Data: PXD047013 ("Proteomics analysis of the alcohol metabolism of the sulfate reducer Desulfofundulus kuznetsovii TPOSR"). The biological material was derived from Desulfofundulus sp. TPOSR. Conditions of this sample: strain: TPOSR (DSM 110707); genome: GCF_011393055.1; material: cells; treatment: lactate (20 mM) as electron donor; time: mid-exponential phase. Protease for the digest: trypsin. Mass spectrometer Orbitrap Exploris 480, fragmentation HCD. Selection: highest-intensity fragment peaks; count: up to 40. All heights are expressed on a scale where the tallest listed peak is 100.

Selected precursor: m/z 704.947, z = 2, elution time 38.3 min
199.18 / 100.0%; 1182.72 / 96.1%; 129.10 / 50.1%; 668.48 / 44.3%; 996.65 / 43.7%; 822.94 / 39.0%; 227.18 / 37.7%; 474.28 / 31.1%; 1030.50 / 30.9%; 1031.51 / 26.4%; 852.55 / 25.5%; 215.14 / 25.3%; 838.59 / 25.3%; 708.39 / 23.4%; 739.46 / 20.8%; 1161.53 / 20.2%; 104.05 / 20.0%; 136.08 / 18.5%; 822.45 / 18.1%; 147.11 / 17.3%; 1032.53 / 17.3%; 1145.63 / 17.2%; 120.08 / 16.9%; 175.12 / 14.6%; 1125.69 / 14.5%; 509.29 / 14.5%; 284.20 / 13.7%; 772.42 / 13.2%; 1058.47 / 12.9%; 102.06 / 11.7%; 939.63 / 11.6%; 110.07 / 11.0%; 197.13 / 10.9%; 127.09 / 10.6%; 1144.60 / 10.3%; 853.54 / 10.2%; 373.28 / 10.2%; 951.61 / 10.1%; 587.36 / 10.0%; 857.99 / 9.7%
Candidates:
* LIGEGTGLPVVLLK (prob. 0.99)
PTMs: none
Share of listed intensity explained: 50%
Bonds covered: 8 of 13
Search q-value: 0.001
Observed mass: 1407.879 Da
Cleavage: one end was not made by the enzyme
Residues the ladder does not order: G7-L8, P9-V11
Ions assigned:
102.06	Imm-E
129.10	y1-H2O
147.11	y1
197.13	internal-PV
199.18	a2
227.18	b2
284.20	b3
373.28	y3
668.48	y6
838.59	y8
939.63	y9
996.65	y10
1125.69	y11
1182.72	y12